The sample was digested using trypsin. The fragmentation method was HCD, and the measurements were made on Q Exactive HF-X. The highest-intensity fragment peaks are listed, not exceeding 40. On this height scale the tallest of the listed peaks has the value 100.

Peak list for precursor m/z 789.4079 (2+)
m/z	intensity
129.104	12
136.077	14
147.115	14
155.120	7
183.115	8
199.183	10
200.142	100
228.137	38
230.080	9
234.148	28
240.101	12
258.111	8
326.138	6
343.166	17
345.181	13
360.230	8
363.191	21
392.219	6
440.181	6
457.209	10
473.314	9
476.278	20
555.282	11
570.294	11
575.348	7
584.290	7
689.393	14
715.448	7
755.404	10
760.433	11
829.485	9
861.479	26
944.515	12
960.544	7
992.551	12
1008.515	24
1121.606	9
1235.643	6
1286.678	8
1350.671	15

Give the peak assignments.
129.10 y1-H2O, 147.12 y1, 200.14 a2, 228.14 b2, 230.08 internal DN, 234.15 y2, 326.14 b3-NH3, 343.17 b3, 345.18 y3-H2O, 363.19 y3, 440.18 b4-NH3, 457.21 b4, 476.28 y4, 570.29 b5, 575.35 y5, 689.39 y6, 760.43 y7, 861.48 y8, 944.52 y9-CH4SO, 1008.52 y9, 1121.61 y10, 1235.64 y11, 1286.68 y12-CH4SO, 1350.67 y12

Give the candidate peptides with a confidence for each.
NIDNLM(ox)TANVIESK
Confidence: 99%

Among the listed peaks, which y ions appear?
y1, y2, y3, y4, y5, y6, y7, y8, y9, y10, y11 and y12.

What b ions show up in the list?
b2, b3, b4 and b5.

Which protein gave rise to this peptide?
CatB-related O-acetyltransferase (KII88_05450, A0AB35FZF4, Leuconostoc gelidum), residues 194 to 207; number of other genes with the same peptide: 1.